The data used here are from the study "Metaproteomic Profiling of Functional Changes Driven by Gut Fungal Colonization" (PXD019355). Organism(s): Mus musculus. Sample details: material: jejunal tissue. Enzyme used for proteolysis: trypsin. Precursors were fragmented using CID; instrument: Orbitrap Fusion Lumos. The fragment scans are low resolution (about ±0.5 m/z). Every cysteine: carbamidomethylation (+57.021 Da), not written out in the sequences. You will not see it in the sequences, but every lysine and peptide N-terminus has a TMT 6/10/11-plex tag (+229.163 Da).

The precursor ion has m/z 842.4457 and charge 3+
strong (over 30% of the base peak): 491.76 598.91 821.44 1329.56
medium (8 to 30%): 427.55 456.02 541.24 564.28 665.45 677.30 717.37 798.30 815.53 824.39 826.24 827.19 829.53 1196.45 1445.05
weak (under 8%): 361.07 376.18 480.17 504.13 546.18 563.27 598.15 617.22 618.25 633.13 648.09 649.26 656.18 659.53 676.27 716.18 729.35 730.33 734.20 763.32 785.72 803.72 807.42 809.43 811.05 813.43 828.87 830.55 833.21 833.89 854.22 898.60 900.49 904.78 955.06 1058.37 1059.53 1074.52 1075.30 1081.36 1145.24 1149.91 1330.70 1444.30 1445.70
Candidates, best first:
1) DSWVHGAVDPSSGTAVLLEISR, probability 0.99
Chemical formula: C108[13C]4H178N29[15N]O36 | Monoisotopic mass: 2524.3125 Da | From protein: Aminopeptidase NAALADL1 (Naaladl1, Q7M758) | Location: 375-396 | Organism: Mus musculus
Peak annotations: y4 = 504.13; y5 = 617.22; y6 = 730.33; y7 = 829.53; y8 = 900.49; y13 = 1329.56; y13++ = 665.45; b3 = 618.25; b4 = 717.37; b5++ = 427.55; b6++ = 456.02; b7++ = 491.76; b8++ = 541.24; b9 = 1196.45; b9++ = 598.91; b14++ = 813.43; b16++ = 898.60; y11-H2O++ = 564.28; y13 isotope = 1330.70